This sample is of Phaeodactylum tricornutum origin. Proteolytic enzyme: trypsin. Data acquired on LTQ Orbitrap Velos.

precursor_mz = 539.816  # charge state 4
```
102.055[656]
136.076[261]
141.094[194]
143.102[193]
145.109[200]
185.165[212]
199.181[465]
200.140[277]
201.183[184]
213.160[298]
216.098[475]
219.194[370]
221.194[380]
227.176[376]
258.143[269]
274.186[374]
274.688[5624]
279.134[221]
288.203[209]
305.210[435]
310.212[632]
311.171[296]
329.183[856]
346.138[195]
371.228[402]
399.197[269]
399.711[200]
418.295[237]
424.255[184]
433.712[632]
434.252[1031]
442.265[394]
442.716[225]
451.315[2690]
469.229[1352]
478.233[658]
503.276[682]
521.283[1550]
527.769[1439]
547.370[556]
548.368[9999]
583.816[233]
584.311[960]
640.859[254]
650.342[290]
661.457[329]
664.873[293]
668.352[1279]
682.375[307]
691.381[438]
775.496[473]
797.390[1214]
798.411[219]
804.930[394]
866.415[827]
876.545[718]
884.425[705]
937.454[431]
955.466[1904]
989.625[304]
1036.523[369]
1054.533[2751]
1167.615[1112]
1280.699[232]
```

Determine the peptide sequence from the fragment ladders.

With m/z 539.816 and charge 4+, the precursor has a neutral mass of 2155.235 Da.

y series from the C-terminal end, starting value H2O + H+ (19.018):
y1 451.315: +432.297 = K(+304.21)
y2 548.368: +97.053 = P
y3 661.457: +113.089 = L/I
y4 775.496: +114.039 = N
y5 876.545: +101.049 = T
y6 989.625: +113.080 = L/I
Taking the last y ion from MH+ leaves 1166.62 = a gap, not read here

With a proton (1.007) as the starting point, the b ladder from the N-terminus reads:
b1 434.252: +433.245 = E with the terminal +304.21
b2 521.283: +87.031 = S
b3 668.352: +147.069 = F
b4 797.390: +129.038 = E
b5 884.425: +87.035 = S
b6 955.466: +71.041 = A
b7 1054.533: +99.067 = V
b8 1167.615: +113.082 = L/I
b9 1280.699: +113.084 = L/I

The match is the peptide [+304.2054]-ESFESAVIITNLPK[+304.2054]. Its calculated mass is 2155.235 Da. Caveat: nothing in these steps tells L from I.

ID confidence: almost certain
Annotation:
548.368,y2
274.688,y2²⁺
1054.533,b7
451.315,y1
955.466,b6
521.283,b2
668.352,b3
797.390,b4
1167.615,b8
434.252,b1
329.183,internal ITN
866.415,b5-H2O
876.545,y5
884.425,b5
503.276,b2-H2O
102.055,Imm-E
216.098,internal TN
775.496,y4
199.181,internal II-CO
305.210,intact tag
937.454,b6-H2O
371.228,internal SAVI
442.265,internal IITN
227.176,internal II
1036.523,b7-H2O
661.457,y3
989.625,y6
213.160,internal VI
311.171,internal ITN-H2O
650.342,b3-H2O
258.143,internal SAV
1280.699,b9
185.165,internal VI-CO